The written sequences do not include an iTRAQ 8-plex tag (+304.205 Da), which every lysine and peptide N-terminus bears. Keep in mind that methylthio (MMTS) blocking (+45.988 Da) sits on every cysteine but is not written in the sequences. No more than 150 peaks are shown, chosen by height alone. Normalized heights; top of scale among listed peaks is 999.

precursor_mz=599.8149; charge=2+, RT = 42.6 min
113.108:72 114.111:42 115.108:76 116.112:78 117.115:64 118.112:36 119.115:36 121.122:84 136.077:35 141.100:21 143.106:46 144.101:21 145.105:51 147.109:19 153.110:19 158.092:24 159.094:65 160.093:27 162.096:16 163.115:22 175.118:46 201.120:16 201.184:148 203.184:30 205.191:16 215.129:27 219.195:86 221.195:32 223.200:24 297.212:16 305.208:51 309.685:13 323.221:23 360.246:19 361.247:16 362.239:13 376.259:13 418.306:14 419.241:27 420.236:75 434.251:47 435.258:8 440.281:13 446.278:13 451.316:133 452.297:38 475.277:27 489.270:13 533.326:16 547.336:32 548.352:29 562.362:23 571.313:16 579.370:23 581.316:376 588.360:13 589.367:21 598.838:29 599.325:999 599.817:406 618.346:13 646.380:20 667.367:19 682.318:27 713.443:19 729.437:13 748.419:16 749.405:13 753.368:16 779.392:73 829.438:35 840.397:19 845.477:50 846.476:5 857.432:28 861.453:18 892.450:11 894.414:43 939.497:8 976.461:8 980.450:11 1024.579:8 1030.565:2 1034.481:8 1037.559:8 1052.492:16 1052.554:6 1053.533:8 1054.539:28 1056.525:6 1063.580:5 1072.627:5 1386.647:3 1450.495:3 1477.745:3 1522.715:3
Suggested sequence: DCLASIAR, probability 90%
Chemical formula: C42[13C]7H87N14[15N]O15S2; Precursor error: -0.0 ppm; Bond coverage: 5 of 7; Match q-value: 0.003; From protein: Tubulin--tyrosine ligase-like protein 12 (TTLL12, Q14166); Location: 369-376; Measured neutral mass: 1197.615 Da; Stretches of unproven order: C2-L3, I6-A7
Peak annotations: 113.108 = reporter | 114.111 = reporter | 115.108 = reporter | 116.112 = reporter | 117.115 = reporter | 118.112 = reporter | 119.115 = reporter | 121.122 = reporter | 158.092 = y1-NH3 | 175.118 = y1 | 215.129 = y4-NH3++ | 420.236 = b1 | 446.278 = y4 | 599.817 = p++ | 682.318 = b3 | 753.368 = b4 | 779.392 = y7 | 840.397 = b5

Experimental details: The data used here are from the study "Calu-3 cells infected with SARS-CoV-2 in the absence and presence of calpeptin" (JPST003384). This one is from Homo sapiens. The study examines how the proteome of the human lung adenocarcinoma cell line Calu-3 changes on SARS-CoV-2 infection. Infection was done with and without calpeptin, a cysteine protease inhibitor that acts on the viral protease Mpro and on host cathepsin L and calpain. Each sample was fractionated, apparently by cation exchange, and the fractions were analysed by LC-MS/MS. Cell lysate proteins digested and fractionated (apparently cation exchange, CEX fractions); 85 min LC gradient on a TripleTOF 5600. The sample: strain: Calu-3; material: cells. Enzymatic digestion was performed using trypsin. The data come from TripleTOF 5600.